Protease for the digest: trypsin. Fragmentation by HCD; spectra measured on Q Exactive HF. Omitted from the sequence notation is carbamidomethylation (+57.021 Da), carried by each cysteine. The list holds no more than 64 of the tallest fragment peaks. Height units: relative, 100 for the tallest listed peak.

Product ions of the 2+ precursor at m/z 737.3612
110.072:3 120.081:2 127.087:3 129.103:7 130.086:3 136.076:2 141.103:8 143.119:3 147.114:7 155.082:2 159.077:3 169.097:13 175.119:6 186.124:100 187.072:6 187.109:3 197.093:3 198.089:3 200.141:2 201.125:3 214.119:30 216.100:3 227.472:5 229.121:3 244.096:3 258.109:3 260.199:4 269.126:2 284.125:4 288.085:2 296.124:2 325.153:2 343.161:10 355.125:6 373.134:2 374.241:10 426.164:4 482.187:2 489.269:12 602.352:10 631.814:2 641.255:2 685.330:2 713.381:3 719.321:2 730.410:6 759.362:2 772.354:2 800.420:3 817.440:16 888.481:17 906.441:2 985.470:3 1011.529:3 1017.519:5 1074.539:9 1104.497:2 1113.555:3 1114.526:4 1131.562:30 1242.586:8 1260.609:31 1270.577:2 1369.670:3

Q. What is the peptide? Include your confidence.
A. NVEGGEASQLDNLK
Confidence: confident

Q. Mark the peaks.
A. 147.114 -> y1, 260.199 -> y2, 374.241 -> y3, 489.269 -> y4, 602.352 -> y5, 730.410 -> y6, 817.440 -> y7, 888.481 -> y8, 1017.519 -> y9, 1074.539 -> y10, 1131.562 -> y11, 1260.609 -> y12, 214.119 -> b2, 343.161 -> b3, 985.470 -> b10, 129.103 -> y1-H2O, 130.086 -> y1-NH3, 713.381 -> y6-NH3, 800.420 -> y7-NH3, 1113.555 -> y11-H2O, 1114.526 -> y11-NH3, 1242.586 -> y12-H2O, 197.093 -> b2-NH3, 325.153 -> b3-H2O, 186.124 -> a2, 159.077 -> internal AS, 187.072 -> internal EG, 198.089 -> internal SQ-H2O, 216.100 -> internal SQ, 258.109 -> internal GEA, 373.134 -> internal EGGE

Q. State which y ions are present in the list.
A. y1, y2, y3, y4, y5, y6, y7, y8, y9, y10, y11 and y12.

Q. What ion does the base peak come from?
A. m/z 186.124 represents a2, namely the first 2 residues (NV), charge 1+, minus CO.

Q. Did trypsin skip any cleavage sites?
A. Missed cleavages: none.

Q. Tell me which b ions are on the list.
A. b2, b3 and b10.